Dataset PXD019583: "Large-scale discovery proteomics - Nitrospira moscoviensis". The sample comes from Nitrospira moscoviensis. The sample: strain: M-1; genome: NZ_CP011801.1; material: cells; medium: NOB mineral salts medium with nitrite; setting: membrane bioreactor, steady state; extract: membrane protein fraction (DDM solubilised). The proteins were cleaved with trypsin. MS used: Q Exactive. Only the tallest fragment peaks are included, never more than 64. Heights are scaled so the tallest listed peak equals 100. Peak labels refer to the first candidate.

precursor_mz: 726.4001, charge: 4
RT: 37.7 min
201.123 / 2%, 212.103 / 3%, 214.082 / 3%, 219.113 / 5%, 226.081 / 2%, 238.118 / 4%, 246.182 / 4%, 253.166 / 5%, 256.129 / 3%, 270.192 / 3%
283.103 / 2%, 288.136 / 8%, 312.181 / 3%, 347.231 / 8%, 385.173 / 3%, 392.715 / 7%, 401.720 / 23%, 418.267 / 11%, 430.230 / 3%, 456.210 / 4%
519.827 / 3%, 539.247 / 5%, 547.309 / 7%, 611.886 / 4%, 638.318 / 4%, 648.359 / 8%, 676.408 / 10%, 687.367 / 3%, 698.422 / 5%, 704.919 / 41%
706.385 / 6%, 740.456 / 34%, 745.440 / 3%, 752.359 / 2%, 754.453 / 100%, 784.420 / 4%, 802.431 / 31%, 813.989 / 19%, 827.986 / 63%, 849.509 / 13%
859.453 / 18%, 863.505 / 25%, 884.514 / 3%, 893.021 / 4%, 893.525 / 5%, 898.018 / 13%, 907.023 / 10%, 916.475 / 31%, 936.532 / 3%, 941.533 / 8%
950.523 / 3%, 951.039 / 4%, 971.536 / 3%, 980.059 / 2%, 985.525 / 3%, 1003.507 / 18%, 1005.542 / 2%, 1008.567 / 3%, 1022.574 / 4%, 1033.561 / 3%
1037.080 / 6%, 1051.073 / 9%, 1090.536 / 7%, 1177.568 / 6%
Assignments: 246.182 = y2; 347.231 = y3; 418.267 = y4; 547.309 = y5; 648.359 = y6; 802.431 = y8; 401.720 = y8 2+; 859.453 = y9; 430.230 = y9 2+; 916.475 = y10; 1003.507 = y11; 1090.536 = y12; 1177.568 = y13; 270.192 = b2; 698.422 = b6; 519.827 = b9 2+; 611.886 = b11 2+; 676.408 = b12 2+; 704.919 = b13 2+; 754.453 = b14 2+; 827.986 = b15 2+; 863.505 = b16 2+; 907.023 = b17 2+; 1022.574 = b20 2+; 1051.073 = b21 2+; 201.123 = y4-NH3 2+; 687.367 = y7-H2O; 784.420 = y8-H2O; 392.715 = y8-H2O 2+; 253.166 = b2-NH3; 898.018 = b17-H2O 2+; 941.533 = b18-H2O 2+; 212.103 = int. GGP; 219.113 = int. FA; 238.118 = int. PGT-H2O; 256.129 = int. PGT; 385.173 = int. PGTE; 456.210 = int. PGTEA
Sequence: IRSVIEALRLAEGVFASSSGGPGTEATVK (99%)
Modified residues: none | Molecular formula: C126H212N36O42 | Error: +5.3 ppm | Intensity explained: 78% | Cleavages seen: 19 of 28 | Protein: Putative Vitamin B12 transporter BtuB (NITMOv2_1830, A0A0K2GBC1) | Organism: Nitrospira moscoviensis | Stretches of unproven order: I1-R2, S3-E6, A7-R9, L10-A11, P22-G23, V28-K29